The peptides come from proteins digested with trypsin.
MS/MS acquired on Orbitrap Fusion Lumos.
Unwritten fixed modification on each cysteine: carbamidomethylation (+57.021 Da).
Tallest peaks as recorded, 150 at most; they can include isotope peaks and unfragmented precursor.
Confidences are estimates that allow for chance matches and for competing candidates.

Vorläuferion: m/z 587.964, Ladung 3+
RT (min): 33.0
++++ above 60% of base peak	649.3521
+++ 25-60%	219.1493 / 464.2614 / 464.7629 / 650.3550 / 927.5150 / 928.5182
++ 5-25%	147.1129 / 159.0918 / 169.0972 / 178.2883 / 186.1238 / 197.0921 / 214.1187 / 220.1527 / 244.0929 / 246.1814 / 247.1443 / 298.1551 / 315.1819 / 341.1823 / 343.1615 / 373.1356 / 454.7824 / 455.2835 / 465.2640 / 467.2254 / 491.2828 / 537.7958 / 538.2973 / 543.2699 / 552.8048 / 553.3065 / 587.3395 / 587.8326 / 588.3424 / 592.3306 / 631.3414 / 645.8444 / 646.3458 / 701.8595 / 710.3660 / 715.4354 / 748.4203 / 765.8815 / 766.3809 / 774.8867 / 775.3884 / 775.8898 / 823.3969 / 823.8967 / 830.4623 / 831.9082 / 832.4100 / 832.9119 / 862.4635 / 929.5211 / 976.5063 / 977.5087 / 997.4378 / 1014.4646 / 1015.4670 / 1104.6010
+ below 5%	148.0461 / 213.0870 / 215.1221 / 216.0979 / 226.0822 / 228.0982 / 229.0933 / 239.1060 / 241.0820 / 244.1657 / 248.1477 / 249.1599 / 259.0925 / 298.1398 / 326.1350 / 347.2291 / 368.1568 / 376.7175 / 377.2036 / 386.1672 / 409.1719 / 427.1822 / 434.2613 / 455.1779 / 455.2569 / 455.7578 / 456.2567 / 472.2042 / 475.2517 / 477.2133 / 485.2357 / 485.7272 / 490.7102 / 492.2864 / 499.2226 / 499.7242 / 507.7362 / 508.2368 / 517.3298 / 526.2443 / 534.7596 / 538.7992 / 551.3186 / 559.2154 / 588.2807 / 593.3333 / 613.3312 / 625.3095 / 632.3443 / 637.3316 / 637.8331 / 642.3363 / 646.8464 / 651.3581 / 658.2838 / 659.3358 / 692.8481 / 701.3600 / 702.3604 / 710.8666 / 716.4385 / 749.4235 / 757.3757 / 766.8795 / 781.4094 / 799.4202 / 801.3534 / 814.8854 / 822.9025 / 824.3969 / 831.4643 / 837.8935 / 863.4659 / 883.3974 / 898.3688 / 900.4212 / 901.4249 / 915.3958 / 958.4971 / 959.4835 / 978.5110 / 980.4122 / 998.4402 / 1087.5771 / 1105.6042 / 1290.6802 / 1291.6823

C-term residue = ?
K = lysine.

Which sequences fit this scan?
VNEEWKNNVGTGSTVK
Match confidence: 0.99
Other possibilities: none close

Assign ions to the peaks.
* 147.1129 = y1+
* 246.1814 = y2+
* 347.2291 = y3+
* 434.2613 = y4+
* 491.2828 = y5+
* 592.3306 = y6+
* 649.3521 = y7+
* 748.4203 = y8+
* 862.4635 = y9+
* 976.5063 = y10+
* 1104.6010 = y11+
* 552.8048 = y11++
* 1290.6802 = y12+
* 645.8444 = y12++
* 710.3660 = y13++
* 774.8867 = y14++
* 831.9082 = y15++
* 214.1187 = b2+
* 343.1615 = b3+
* 472.2042 = b4+
* 658.2838 = b5+
* 900.4212 = b7+
* 1014.4646 = b8+
* 507.7362 = b8++
* 631.3414 = y7-H2O+
* 958.4971 = y10-H2O+
* 959.4835 = y10-NH3+
* 1087.5771 = y11-NH3+
* 637.3316 = y12-NH3++
* 701.3600 = y13-H2O++
* 765.8815 = y14-H2O++
* 766.3809 = y14-NH3++
* 822.9025 = y15-H2O++
* 823.3969 = y15-NH3++
* 197.0921 = b2-NH3+
* 326.1350 = b3-NH3+
* 455.1779 = b4-NH3+
* 883.3974 = b7-NH3+
* 997.4378 = b8-NH3+
* 499.2226 = b8-NH3++
* 186.1238 = a2+
* 216.0979 = int(GTG)
* 226.0822 = int(NE-H2O)
* 229.0933 = int(NN)
* 241.0820 = int(EE-H2O)
* 244.0929 = int(NE)
* 259.0925 = int(EE)
* 315.1819 = int(WK)
* 373.1356 = int(NEE)
* 456.2567 = int(KNNV)
* 543.2699 = int(WKNN)
* 559.2154 = int(NEEW)
* 159.0918 = Imm-W
* 215.1221 = b2+ iso1
* 492.2864 = y5+ iso1
* 499.7242 = b8-NH3++ iso1
* 508.2368 = b8++ iso1
* 553.3065 = y11++ iso1
* 593.3333 = y6+ iso1
* 632.3443 = y7-H2O+ iso1
* 637.8331 = y12-NH3++ iso1
* 646.3458 = y12++ iso1
* 646.8464 = y12++ iso2
* 650.3550 = y7+ iso1
* 651.3581 = y7+ iso2
* 701.8595 = y13-H2O++ iso1
* 702.3604 = y13-H2O++ iso2
* 710.8666 = y13++ iso1
* 749.4235 = y8+ iso1
* 766.8795 = y14-NH3++ iso1
* 775.3884 = y14++ iso1
* 775.8898 = y14++ iso2
* 823.8967 = y15-NH3++ iso1
* 824.3969 = y15-NH3++ iso2
* 832.4100 = y15++ iso1
* 832.9119 = y15++ iso2
* 863.4659 = y9+ iso1
* 901.4249 = b7+ iso1
* 977.5087 = y10+ iso1
* 978.5110 = y10+ iso2
* 998.4402 = b8-NH3+ iso1
* 1015.4670 = b8+ iso1
* 1105.6042 = y11+ iso1
* 1291.6823 = y12+ iso1